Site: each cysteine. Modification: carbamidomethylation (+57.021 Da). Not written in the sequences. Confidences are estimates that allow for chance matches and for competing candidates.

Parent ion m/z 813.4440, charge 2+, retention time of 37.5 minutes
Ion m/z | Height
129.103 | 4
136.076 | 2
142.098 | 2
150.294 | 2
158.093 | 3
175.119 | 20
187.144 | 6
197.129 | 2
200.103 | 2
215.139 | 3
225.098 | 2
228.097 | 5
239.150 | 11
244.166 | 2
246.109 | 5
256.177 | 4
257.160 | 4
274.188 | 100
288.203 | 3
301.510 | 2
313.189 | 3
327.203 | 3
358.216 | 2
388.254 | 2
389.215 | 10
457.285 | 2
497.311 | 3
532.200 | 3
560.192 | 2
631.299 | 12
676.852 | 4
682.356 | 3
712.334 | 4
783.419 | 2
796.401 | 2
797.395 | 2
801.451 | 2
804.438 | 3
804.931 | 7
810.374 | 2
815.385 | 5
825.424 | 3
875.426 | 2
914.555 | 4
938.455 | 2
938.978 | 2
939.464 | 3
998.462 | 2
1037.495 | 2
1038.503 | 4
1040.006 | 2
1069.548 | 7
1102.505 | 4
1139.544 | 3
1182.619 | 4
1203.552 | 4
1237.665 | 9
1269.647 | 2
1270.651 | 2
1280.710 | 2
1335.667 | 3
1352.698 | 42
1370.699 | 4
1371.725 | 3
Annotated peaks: 175.12: y1, 274.19: y2, 389.22: y3, 712.33: y6, 825.42: y7, 1182.62: y10, 1269.65: y11, 1370.70: y12, 256.18: b2, 801.45: b7, 914.56: b8, 1237.67: b11, 1352.70: b12, 676.85: b12++, 158.09: y1-NH3, 257.16: y2-NH3, 239.15: b2-NH3, 1335.67: b12-NH3, 804.44: p-H2O++, 804.93: p-NH3++, 358.22: int(PFL), 1270.65: y11 iso1
Suggested sequence: VRTSPFLLHADDVR, 99%
Mods: none | Error: +3.0 ppm | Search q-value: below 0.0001 | Measured neutral mass: 1624.873 Da | Order not fixed by the main ion series: V1-R2, P5-L7, H9-D11

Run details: organism=Streptomyces peucetius subsp. caesius. Enzyme: trypsin. Mass spectrometer: Q Exactive HF. Fragmentation method: HCD.